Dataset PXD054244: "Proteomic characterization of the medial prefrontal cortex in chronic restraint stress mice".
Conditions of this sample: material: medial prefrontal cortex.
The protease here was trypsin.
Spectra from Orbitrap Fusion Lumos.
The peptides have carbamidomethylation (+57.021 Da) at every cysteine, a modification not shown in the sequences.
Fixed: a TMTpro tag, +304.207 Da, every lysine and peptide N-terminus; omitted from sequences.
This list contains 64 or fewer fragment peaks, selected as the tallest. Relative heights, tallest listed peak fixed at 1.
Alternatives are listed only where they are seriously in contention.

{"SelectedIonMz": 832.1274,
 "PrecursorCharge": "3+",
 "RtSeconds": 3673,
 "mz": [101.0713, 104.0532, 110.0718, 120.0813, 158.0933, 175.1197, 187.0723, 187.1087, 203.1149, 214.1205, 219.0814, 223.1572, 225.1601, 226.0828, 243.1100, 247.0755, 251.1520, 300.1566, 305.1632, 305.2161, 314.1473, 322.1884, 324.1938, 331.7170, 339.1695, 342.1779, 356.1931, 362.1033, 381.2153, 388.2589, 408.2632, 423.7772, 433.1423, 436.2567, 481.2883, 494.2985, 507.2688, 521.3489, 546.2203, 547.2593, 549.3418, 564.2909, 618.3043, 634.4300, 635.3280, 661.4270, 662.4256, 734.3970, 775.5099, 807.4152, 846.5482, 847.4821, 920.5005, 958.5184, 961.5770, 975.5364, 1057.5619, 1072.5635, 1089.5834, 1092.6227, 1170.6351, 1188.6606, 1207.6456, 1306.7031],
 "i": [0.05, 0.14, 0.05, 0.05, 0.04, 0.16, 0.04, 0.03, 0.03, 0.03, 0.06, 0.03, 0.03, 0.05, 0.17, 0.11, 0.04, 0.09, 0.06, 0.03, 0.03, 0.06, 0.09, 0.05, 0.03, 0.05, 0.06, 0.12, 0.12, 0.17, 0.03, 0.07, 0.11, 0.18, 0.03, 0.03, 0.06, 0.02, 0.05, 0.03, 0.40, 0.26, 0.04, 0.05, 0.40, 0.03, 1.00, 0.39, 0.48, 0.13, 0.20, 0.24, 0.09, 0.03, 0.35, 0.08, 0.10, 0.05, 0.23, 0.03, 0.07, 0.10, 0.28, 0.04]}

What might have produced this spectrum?
MLLLADMDVVNQLVAGGQFR
Probability: 99%

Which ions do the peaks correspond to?
imm Q 101.0713, imm M 104.0532, imm F 120.0813, y1-NH3 158.0933, y1 175.1197, internal AD 187.0723, internal VN 214.1205, internal DM-CO 219.0814, internal NQ 243.1100, internal DM 247.0755, internal LAD 300.1566, y2-NH3 305.1632, whole tag 305.2161, internal AGGQ 314.1473, y2 322.1884, internal VNQ 342.1779, internal NQL 356.1931, internal DMD 362.1033, a1 408.2632, internal ADMD 433.1423, b1 436.2567, y4 507.2688, a2 521.3489, y5-NH3 547.2593, b2 549.3418, y5 564.2909, y6-NH3 618.3043, a3 634.4300, y6 635.3280, b3 662.4256, y7 734.3970, b4 775.5099, b5 846.5482, y8 847.4821, y9-NH3 958.5184, b6 961.5770, y9 975.5364, y10-NH3 1072.5635, y10 1089.5834, b7 1092.6227, y11 1188.6606, b8 1207.6456, b9 1306.7031

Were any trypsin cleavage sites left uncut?
Zero.

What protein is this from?
Synaptophysin (Syp, Q62277), residues 1 to 20.